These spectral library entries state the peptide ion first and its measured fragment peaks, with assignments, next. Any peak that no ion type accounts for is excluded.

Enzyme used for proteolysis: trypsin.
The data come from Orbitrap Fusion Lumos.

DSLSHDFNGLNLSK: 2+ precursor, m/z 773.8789
  110.071: 37.7 = imm(H)
  129.102: 35.4 = y1-H2O
  130.086: 18.7 = y1-NH3
  147.113: 37.3 = y1
  175.071: 10.1 = a2
  197.104: 6.6 = int(SH-CO)
  200.139: 6.7 = int(LN-CO)
  201.123: 9.1 = int(SL)
  203.066: 18.9 = b2
  216.134: 20.5 = y2-H2O
  225.098: 24.4 = int(SH)
  228.134: 12.7 = int(LN)
  234.144: 87.3 = y2
  253.093: 19.1 = int(HD)
  285.155: 7.6 = int(NGL)
  298.139: 32.9 = b3-H2O
  316.149: 10.1 = b3
  340.125: 14.8 = int(SHD)
  347.228: 29.6 = y3
  385.168: 6.6 = b4-H2O
  403.180: 7.7 = b4
  444.246: 7.8 = y4-NH3
  461.271: 35.2 = y4
  512.242: 21.9 = a5
  522.230: 17.5 = b5-H2O
  540.240: 21.8 = b5
  564.276: 7.6 = y10-NH3(2+)
  631.375: 20.9 = y6
  637.255: 8.1 = b6-H2O
  655.265: 45.8 = b6
  745.418: 21.7 = y7
  784.327: 7.5 = b7-H2O
  802.334: 24.0 = b7
  875.458: 7.0 = y8-NH3
  892.488: 45.1 = y8
  916.375: 25.2 = b8
  973.397: 85.2 = b9
  990.484: 10.1 = y9-NH3
  1007.513: 74.1 = y9
  1058.487: 19.5 = a10
  1068.474: 6.6 = b10-H2O
  1069.461: 8.3 = b10-NH3
  1086.484: 47.7 = b10
  1144.573: 98.2 = y10
  1172.528: 9.1 = a11
  1183.500: 14.2 = b11-NH3
  1200.524: 62.3 = b11
  1213.591: 14.4 = y11-H2O
  1231.604: 69.8 = y11
  1313.615: 19.9 = b12
  1344.689: 11.8 = y12
  1431.720: 15.5 = y13
  1546.745: 100.0 = precursor
Match probability: 99%

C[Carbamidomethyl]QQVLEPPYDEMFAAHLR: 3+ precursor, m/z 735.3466
  101.070: 1.6 = imm(Q)
  102.055: 1.6 = imm(E)
  110.071: 1.5 = imm(H)
  120.081: 4.4 = imm(F)
  133.043: 3.7 = a1
  136.075: 1.7 = imm(Y)
  175.119: 4.3 = y1
  200.139: 2.2 = int(QV-CO)
  228.134: 4.2 = int(QV)
  243.134: 1.6 = int(LE)
  272.069: 4.1 = b2-NH3
  288.203: 2.4 = y2
  289.096: 12.9 = b2
  358.176: 1.5 = int(PPY)
  376.151: 5.5 = int(PYD)
  400.129: 4.6 = b3-NH3
  417.154: 16.0 = b3
  425.261: 2.9 = y3
  473.203: 8.9 = int(PPYD)
  488.230: 2.1 = a4
  496.299: 6.7 = y4
  498.217: 1.3 = b4-H2O
  499.193: 3.1 = b4-NH3
  505.192: 1.6 = int(PYDE)
  516.222: 8.6 = b4
  567.337: 10.6 = y5
  602.243: 4.4 = int(PPYDE)
  629.304: 2.9 = b5
  714.403: 11.0 = y6
  733.284: 2.5 = int(PPYDEM)
  740.344: 1.5 = b6-H2O
  741.328: 1.5 = b6-NH3
  758.350: 6.1 = b6
  845.444: 9.6 = y7
  956.472: 2.7 = y8-H2O
  974.485: 11.6 = y8
  1089.513: 14.5 = y9
  1252.578: 10.7 = y10
  1349.625: 31.3 = y11
  1446.682: 100.0 = y12
Match probability: 99%

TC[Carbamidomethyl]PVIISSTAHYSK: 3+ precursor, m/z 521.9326
  110.071: 3.5 = imm(H)
  129.102: 4.2 = y1-H2O
  147.112: 5.1 = y1
  169.133: 65.1 = int(PV-CO)
  185.165: 4.1 = int(VI-CO)
  197.128: 74.4 = int(PV)
  213.159: 4.6 = int(VI)
  234.091: 22.6 = a2
  234.144: 4.9 = y2
  262.085: 50.4 = b2
  301.130: 4.3 = int(HY)
  310.212: 49.4 = int(PVI)
  357.159: 5.3 = int(C[Carbamidomethyl]PV)
  397.200: 10.6 = y7(2+)
  423.296: 5.7 = int(PVII)
  458.208: 7.5 = b4
  534.268: 18.8 = y4
  571.292: 9.9 = b5
  605.305: 10.5 = y5
  651.854: 13.5 = y12(2+)
  706.349: 11.6 = y6
  793.382: 22.3 = y7
  862.407: 7.9 = y8-H2O
  880.415: 100.0 = y8
  975.485: 5.8 = y9-H2O
  993.498: 76.4 = y9
  1088.574: 3.3 = y10-H2O
  1106.581: 71.8 = y10
  1205.650: 8.7 = y11
  1284.699: 4.8 = y12-H2O
  1302.708: 8.8 = y12
Match probability: 99%

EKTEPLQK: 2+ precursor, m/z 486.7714
  101.070: 6.0 = imm(Q)
  102.055: 2.5 = a1
  129.102: 100.0 = y1-H2O
  130.086: 10.7 = y1-NH3
  147.113: 19.4 = y1
  183.150: 2.9 = int(PL-CO)
  211.143: 3.4 = int(PL)
  231.096: 3.5 = int(TE)
  240.134: 43.5 = b2-H2O
  257.160: 8.5 = y2-H2O
  258.144: 17.2 = b2
  275.170: 12.0 = y2
  339.201: 12.5 = int(PLQ)
  341.182: 8.5 = b3-H2O
  359.191: 3.1 = b3
  388.253: 4.0 = y3
  413.243: 2.6 = y7-H2O(2+)
  422.251: 6.3 = y7(2+)
  470.222: 10.9 = b4-H2O
  567.278: 3.8 = b5-H2O
  596.338: 5.8 = y5-H2O
  597.326: 3.7 = y5-NH3
  614.350: 7.3 = y5
  680.365: 4.6 = b6-H2O
  697.390: 6.5 = y6-H2O
  698.379: 4.1 = b6
  715.398: 48.2 = y6
Match probability: 99%

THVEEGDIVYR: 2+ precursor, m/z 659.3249
  110.071: 12.1 = imm(H)
  136.075: 1.5 = imm(Y)
  175.119: 11.6 = y1
  209.140: 8.4 = int(HV-CO)
  211.119: 9.2 = a2
  221.103: 6.4 = b2-H2O
  229.117: 1.5 = int(VE)
  237.135: 6.4 = int(HV)
  239.113: 87.9 = b2
  302.099: 1.4 = int(EGD)
  320.171: 4.2 = b3-H2O
  321.154: 5.9 = y2-NH3
  338.182: 30.8 = b3
  415.182: 1.5 = int(VEEG)
  420.224: 2.8 = y3-NH3
  431.140: 1.8 = int(EEGD)
  437.250: 3.2 = y3
  467.226: 4.2 = b4
  550.334: 30.2 = y4
  665.359: 2.1 = y5
  722.383: 20.6 = y6
  768.313: 3.0 = b7
  833.413: 3.4 = y7-H2O
  851.424: 24.0 = y7
  962.457: 9.9 = b9-H2O
  980.467: 76.0 = b9
  1061.522: 2.4 = y9-H2O
  1079.535: 100.0 = y9
  1216.594: 15.4 = y10
  1317.635: 12.0 = precursor
Match probability: 99%

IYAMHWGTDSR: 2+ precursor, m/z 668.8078
  104.053: 1.5 = imm(M)
  110.071: 21.6 = imm(H)
  136.076: 19.1 = imm(Y)
  158.092: 2.1 = y1-NH3
  175.119: 6.1 = y1
  207.113: 2.2 = int(YA-CO)
  235.107: 3.9 = int(YA)
  241.111: 3.2 = int(MH-CO)
  245.124: 3.1 = y2-NH3
  249.159: 32.6 = a2
  262.151: 100.0 = y2
  269.106: 10.2 = int(MH)
  277.154: 39.2 = b2
  296.150: 5.2 = int(HW-CO)
  324.145: 8.2 = int(HW)
  340.143: 11.6 = int(AMH)
  348.191: 34.7 = b3
  377.178: 2.1 = y3
  455.184: 4.0 = int(MHW)
  460.181: 2.0 = int(WGTD)
  478.228: 4.1 = y4
  503.206: 5.5 = int(YAMH)
  518.222: 1.4 = y5-NH3
  526.221: 2.4 = int(AMHW)
  535.246: 44.6 = y5
  588.296: 15.1 = a5
  616.290: 13.0 = b5
  703.309: 1.8 = y6-H2O
  704.300: 4.9 = y6-NH3
  721.325: 82.4 = y6
  774.374: 4.3 = a6
  802.370: 6.7 = b6
  840.372: 2.6 = y7-H2O
  841.360: 3.5 = y7-NH3
  858.384: 91.4 = y7
  989.423: 34.4 = y8
  1043.435: 2.4 = y9-NH3
  1060.461: 59.7 = y9
  1075.465: 10.0 = b9
  1205.509: 1.6 = y10-H2O
  1223.525: 31.4 = y10
  1336.608: 25.1 = precursor
Match probability: 99%